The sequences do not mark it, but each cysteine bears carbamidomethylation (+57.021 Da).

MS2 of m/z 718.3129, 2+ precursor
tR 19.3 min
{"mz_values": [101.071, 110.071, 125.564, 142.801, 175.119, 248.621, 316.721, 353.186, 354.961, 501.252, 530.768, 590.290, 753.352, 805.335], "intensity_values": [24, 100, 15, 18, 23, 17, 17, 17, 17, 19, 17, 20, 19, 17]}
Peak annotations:
mz,ion
175.119,y1+ +R
590.290,y5+
753.352,y6+ +Y
101.071,a1+
110.071,immonium H
Likeliest peptide: QDQSSHYGQTER
Est. probability: 90%
Mods: none; Chemical formula: C57H86N20O24; Calculated mass: 1434.6124 Da; Error: -0.8 ppm; Share of listed intensity explained: 55%; Bonds covered: 3 of 11; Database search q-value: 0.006; Source protein: Repetin (RPTN, Q6XPR3); Position in protein: 397-408; Species: Homo sapiens; Precursor neutral mass: 1434.611 Da; Order not shown by the fragments: Q1-H6, G8-E11

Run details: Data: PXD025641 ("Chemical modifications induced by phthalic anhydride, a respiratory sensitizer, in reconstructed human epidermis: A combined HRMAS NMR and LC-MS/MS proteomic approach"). Source organism: Homo sapiens. Sample conditions: material: reconstructed human epidermis; treatment: phthalic anhydride (13C). Protease used: trypsin. The mass spectrometer was Q Exactive HF.